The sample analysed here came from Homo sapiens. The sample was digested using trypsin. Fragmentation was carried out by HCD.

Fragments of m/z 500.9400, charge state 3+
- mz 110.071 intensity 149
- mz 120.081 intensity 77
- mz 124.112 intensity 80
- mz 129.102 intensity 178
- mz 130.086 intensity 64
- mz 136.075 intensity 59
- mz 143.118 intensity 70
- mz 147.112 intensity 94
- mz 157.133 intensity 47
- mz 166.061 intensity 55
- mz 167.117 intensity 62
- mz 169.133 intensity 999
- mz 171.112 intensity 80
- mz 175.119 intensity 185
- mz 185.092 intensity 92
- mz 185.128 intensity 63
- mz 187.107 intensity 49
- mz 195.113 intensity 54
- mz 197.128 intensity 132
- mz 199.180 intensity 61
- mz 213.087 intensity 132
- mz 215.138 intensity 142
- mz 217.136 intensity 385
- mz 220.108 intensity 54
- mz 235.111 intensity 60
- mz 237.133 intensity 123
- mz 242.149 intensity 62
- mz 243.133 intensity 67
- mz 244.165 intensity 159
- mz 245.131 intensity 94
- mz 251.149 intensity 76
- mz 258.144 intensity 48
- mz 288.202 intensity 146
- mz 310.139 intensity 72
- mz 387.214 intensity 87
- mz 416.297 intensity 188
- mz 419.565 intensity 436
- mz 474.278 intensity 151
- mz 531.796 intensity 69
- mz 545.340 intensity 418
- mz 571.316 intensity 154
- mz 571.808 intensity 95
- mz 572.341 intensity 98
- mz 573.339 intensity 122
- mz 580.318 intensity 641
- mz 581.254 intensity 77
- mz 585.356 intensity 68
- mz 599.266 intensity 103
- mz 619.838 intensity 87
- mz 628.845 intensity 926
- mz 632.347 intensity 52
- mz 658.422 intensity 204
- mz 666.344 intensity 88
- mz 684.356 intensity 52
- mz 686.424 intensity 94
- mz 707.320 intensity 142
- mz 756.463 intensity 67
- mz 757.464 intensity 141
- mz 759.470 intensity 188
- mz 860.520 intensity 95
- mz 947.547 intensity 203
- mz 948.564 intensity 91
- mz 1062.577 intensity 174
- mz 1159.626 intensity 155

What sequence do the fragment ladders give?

At charge 3+, a precursor m/z of 500.9400 gives a neutral mass of 1499.798 Da.

y ions: C-terminus first, starting mass water plus a proton (19.018):
y1 175.119: +156.101 = R
y2 288.202: +113.083 = L/I
y3 416.297: +128.095 = K
y4 545.340: +129.043 = E
y5 658.422: +113.082 = L/I
y6 759.470: +101.048 = T
y7 860.520: +101.050 = T
y8 947.547: +87.027 = S
y9 1062.577: +115.030 = D
y10 1159.626: +97.049 = P
Spacing between the final y ion and MH+: 341.18 = unidentified residues

The steps fix [341.18 Da]PDSTTLEKLR, where a mass stands for residues that they leave open. L stands for leucine or isoleucine, which have the same mass.

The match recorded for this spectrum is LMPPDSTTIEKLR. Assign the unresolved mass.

LMP accounts for the 341.18 gap (calc. 341.177).
Calculated mass 1499.802 Da; observed 1499.798 Da.

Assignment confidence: 99%
Explained peaks: internal-PP-CO (167.12), y_1 (175.12), internal-PD-CO (185.09), internal-PP (195.11), internal-TI-H2O (197.13), internal-PD (213.09), internal-TI (215.14), a_2 (217.14), internal-IE (243.13), b_2 (245.13), internal-EK (258.14), y_2 (288.20), internal-PPD (310.14), y_10³⁺ (387.21), y_3 (416.30), y_11³⁺ (419.57), y_8²⁺ (474.28), y_9²⁺ (531.80), y_4 (545.34), y_10-H2O²⁺ (571.32), y_10-NH3²⁺ (571.81), y_10²⁺ (580.32), internal-PPDSTT (599.27), y_11-H2O²⁺ (619.84), y_11²⁺ (628.85), y_5 (658.42), y_6 (759.47), y_7 (860.52), y_8 (947.55), y_9 (1062.58), y_10 (1159.63)